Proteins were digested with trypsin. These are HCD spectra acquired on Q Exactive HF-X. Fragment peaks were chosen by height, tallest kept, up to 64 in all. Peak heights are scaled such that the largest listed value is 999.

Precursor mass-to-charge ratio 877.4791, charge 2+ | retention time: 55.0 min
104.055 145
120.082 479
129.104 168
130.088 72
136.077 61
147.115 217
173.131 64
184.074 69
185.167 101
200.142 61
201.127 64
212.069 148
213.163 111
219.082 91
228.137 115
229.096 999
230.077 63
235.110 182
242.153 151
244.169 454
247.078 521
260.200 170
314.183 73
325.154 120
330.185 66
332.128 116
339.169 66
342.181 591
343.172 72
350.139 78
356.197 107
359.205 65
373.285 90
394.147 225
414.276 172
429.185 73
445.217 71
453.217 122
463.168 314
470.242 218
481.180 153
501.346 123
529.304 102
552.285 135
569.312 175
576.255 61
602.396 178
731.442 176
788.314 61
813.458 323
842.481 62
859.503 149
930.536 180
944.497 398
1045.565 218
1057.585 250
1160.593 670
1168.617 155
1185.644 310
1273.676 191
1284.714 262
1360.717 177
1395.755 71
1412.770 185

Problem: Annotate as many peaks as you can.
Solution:
147.115 → y1 +K
244.169 → y2 +P
414.276 → y4 +GL
529.304 → y5 +D
813.458 → y8 +GNI
944.497 → y9 +M
1057.585 → y10 +I
1185.644 → y11 +Q
1284.714 → y12 +V
1412.770 → y13 +Q
229.096 → b2 +NN
342.181 → b3 +I
470.242 → b4 +Q
569.312 → b5 +V
129.104 → y1-H2O
130.088 → y1-NH3
1168.617 → y11-NH3
1395.755 → y13-NH3
212.069 → b2-NH3
325.154 → b3-NH3
453.217 → b4-NH3
552.285 → b5-NH3
314.183 → a3
200.142 → NI-CO internal
228.137 → NI internal
242.153 → IQ internal
356.197 → NIQ internal
104.055 → immonium M

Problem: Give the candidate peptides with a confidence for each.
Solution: NNIQVQIMGNIDGLPK (prob. 0.99)
Apparently also in the isolation window: MDFSIDDAQETGAIIK (2+, m/z 877.43): b2 247.078, y2 260.200, y3 373.285, b3 394.147, b4 481.180, y5 501.346, y6 602.396, y7 731.442, y8 859.503, y9 930.536, y10 1045.565, y11 1160.593, y12 1273.676, y13 1360.717